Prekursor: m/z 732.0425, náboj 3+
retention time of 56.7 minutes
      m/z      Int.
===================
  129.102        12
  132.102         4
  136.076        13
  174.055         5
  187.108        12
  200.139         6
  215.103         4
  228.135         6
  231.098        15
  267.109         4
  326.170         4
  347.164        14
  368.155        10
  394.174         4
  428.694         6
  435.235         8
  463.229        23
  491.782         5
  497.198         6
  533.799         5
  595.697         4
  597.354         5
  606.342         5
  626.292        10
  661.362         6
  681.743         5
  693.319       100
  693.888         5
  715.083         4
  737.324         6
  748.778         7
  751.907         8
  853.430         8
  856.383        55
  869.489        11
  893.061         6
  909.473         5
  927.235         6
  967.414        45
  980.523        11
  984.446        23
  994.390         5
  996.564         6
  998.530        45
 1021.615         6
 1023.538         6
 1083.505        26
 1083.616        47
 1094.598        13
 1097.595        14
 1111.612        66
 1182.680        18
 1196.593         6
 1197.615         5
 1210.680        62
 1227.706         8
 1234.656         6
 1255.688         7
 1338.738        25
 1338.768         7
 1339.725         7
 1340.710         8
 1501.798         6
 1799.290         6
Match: DVKRELQELVQYPVEHPD
Posterior probability: 0.99
Lower-ranked matches: none
Modifications: none
Elemental formula: C97H152N26O32
Calculated mass: 2193.1066 Da
Precursor error: -0.4 ppm
Share of listed intensity explained: 76%
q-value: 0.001
Source protein: Transitional endoplasmic reticulum ATPase (VCP, P55072)
Protein positions: 484-501
Observed mass: 2193.106 Da
Order not fixed by the main ion series: D1-V2, K3-Q7, P13-V14, P17-D18
Annotated peaks: immonium Y 136.076; a2 187.108; int(VQ-CO) 200.139; b2 215.103; int(VQ) 228.135; y2 231.098; int(EH) 267.109; b3-NH3 326.170; y6 2+ 347.164; y3 368.155; y7 2+ 428.694; int(PVEH) 463.229; y4 497.198; b11-NH3 2+ 661.362; y6 693.319; y7 856.383; b7 869.489; y8-NH3 967.414; b8-H2O 980.523; y8 984.446; b8 998.530; y9 1083.505; a9 1083.616; b9-NH3 1094.598; b9 1111.612; a10 1182.680; y10 1196.593; b10 1210.680; b11 1338.738; b12 1501.798

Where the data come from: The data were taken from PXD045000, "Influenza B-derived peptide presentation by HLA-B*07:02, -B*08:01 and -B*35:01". The sample is from Homo sapiens. Sample conditions: strain: C1R.B*07:02; material: B-lymphoblastoid cells; genotype: transfected with HLA-B*07:02; treatment: uninfected; extract: HLA class I peptides immunopurified with W6/32 antibody; fraction: pool 6. No protease was used to prepare these peptides. The data come from Q Exactive.